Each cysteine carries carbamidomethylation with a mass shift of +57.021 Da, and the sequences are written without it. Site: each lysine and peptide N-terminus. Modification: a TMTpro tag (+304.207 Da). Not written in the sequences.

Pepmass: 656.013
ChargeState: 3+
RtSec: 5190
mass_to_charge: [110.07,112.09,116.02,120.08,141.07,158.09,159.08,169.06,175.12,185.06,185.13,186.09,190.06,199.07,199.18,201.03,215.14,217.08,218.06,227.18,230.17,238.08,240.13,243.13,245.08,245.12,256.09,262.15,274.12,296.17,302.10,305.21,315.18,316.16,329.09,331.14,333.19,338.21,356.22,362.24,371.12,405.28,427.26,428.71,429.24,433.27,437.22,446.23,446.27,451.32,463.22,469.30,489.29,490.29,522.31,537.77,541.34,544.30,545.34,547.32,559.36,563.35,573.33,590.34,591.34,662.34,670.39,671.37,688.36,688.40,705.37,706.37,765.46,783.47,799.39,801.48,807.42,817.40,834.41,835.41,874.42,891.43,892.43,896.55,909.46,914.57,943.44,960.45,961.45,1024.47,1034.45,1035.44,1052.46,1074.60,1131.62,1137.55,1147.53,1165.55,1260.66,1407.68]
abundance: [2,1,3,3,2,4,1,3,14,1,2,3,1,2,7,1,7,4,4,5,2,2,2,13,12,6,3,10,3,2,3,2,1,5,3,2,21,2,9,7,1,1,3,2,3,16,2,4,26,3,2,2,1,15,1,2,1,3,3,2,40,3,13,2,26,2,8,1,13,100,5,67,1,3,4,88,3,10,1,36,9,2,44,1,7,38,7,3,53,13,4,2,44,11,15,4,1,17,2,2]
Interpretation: GAGTDEGCLIEILASR, high
Modifications: only the fixed ones
Bonds covered: 15 of 15
Protein's organism: Rattus norvegicus
Measured neutral mass: 1965.017 Da
Order taken from the database: none
Peak annotations:
175.12 → y1
262.15 → y2
333.19 → y3
446.27 → y4
559.36 → y5
688.40 → y6
801.48 → y7
914.57 → y8
1074.60 → y9
1131.62 → y10
1260.66 → y11
362.24 → b1
433.27 → b2
490.29 → b3
591.34 → b4
706.37 → b5
835.41 → b6
892.43 → b7
1052.46 → b8
1165.55 → b9
1407.68 → b11
158.09 → y1-NH3
245.12 → y2-NH3
315.18 → y3-H2O
316.16 → y3-NH3
429.24 → y4-NH3
541.34 → y5-H2O
670.39 → y6-H2O
671.37 → y6-NH3
783.47 → y7-H2O
896.55 → y8-H2O
573.33 → b4-H2O
817.40 → b6-H2O
874.42 → b7-H2O
1034.45 → b8-H2O
1147.53 → b9-H2O
405.28 → a2
563.35 → a4
807.42 → a6
1024.47 → a8
1137.55 → a9
141.07 → int(GT-H2O)
159.08 → int(GT)
185.13 → int(LA)
190.06 → int(GC-CO)
199.07 → int(TD-H2O)
199.18 → int(LI-CO)
215.14 → int(IE-CO)
217.08 → int(TD)
218.06 → int(GC)
227.18 → int(LI)
243.13 → int(IE)
245.08 → int(DE)
274.12 → int(CL)
302.10 → int(DEG)
331.14 → int(GCL)
338.21 → int(LIE-H2O)
356.22 → int(LIE)
427.26 → int(EILA)
469.30 → int(LIEI)
112.09 → R-NH3 immonium
305.21 → tag ion

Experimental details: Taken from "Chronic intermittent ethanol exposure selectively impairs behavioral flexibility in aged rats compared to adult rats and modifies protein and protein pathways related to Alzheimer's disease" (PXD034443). Sample: Rattus norvegicus. Recorded for this sample: material: hippocampus; time: young adult (8 weeks old at start); tmt mix: ethanol gavage and water gavage rats; fraction: 20. Cleavage enzyme: trypsin. The data come from Q Exactive HF.